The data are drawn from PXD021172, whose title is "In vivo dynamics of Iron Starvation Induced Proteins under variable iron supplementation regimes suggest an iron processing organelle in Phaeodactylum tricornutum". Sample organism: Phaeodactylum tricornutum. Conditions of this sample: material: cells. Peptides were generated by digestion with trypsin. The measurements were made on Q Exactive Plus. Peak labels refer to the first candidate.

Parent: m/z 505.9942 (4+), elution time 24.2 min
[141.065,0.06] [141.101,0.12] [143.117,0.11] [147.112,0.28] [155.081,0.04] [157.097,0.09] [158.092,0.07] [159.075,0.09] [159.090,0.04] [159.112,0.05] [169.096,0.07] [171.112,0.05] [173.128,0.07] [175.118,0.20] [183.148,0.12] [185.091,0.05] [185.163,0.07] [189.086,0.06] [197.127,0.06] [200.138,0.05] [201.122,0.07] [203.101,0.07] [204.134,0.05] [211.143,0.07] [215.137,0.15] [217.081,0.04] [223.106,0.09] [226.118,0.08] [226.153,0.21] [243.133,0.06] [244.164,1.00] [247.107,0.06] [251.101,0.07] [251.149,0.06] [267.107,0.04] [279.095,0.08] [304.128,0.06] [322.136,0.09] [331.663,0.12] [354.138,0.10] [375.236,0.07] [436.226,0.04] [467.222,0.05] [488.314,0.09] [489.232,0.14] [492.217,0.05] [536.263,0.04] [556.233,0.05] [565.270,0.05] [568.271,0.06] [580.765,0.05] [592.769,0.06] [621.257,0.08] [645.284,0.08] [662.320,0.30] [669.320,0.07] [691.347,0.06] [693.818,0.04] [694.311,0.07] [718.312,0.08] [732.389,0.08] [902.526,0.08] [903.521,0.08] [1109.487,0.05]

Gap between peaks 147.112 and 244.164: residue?
The step is 97.052; proline (P) has residue mass 97.053 and matches it.

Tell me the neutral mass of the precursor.
2019.948 Da, which is the difference m/z − 1.00728 multiplied by 4.

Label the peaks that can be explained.
147.112 y1 +K, 244.164 y2 +P, 732.389 y6, 203.101 b2 +TT, 556.233 b5 +SEH, 669.320 b6 +L, 580.765 b10 2+, 645.284 b11 2+ +E, 693.818 b12 2+ +P, 226.153 y2-H2O, 185.091 b2-H2O, 354.138 internal SEH, 467.222 internal SEHL, 489.232 internal PLYD, 492.217 internal PQHE, 621.257 internal PQHEE, 718.312 internal PQHEEP

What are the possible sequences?
TTSEHLPQHEEPLYDPK
Confidence: 99%

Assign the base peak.
mz=244.164; ion=y2; description=the last 2 residues (PK), charge 1+

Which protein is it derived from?
methylcrotonoyl-CoA carboxylase (PTTT1_LOCUS51736, A0A8J9XA21), residues 331 to 347.

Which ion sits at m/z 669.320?
m/z 669.320 corresponds to b6, i.e. the first 6 residues (TTSEHL), charge 1+.